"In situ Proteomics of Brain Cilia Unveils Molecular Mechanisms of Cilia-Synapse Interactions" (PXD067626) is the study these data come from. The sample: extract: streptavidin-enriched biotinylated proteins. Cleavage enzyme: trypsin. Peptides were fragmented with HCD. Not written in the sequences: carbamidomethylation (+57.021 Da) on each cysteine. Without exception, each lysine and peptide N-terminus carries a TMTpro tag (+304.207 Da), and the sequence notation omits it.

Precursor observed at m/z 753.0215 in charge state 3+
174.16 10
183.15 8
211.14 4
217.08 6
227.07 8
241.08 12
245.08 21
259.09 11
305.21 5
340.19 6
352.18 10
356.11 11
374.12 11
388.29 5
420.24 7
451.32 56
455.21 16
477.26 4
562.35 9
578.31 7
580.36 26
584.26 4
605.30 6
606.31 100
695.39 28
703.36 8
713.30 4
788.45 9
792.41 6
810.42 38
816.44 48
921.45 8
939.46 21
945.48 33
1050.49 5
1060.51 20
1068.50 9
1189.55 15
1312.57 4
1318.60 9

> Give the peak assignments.
451.32 → y1
580.36 → y2
695.39 → y3
810.42 → y4
939.46 → y5
1068.50 → y6
1312.57 → y8
420.24 → b1
477.26 → b2
606.31 → b3
703.36 → b4
816.44 → b5
945.48 → b6
1060.51 → b7
1189.55 → b8
1318.60 → b9
562.35 → y2-H2O
792.41 → y4-H2O
921.45 → y5-H2O
1050.49 → y6-H2O
578.31 → a3
788.45 → a5
183.15 → internal PI-CO
211.14 → internal PI
217.08 → internal EN[+0.9840]-CO
227.07 → internal EN[+0.9840]-H2O
241.08 → internal EE-H2O
245.08 → internal EN[+0.9840]
259.09 → internal EE
340.19 → internal EPI
356.11 → internal EN[+0.9840]E-H2O
374.12 → internal EN[+0.9840]E
455.21 → internal PIEN[+0.9840]
584.26 → internal PIEN[+0.9840]E
713.30 → internal PIEN[+0.9840]EE
305.21 → cleaved tag

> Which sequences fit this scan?
DGEPIEN[+0.9840]EEEDDEK [99%]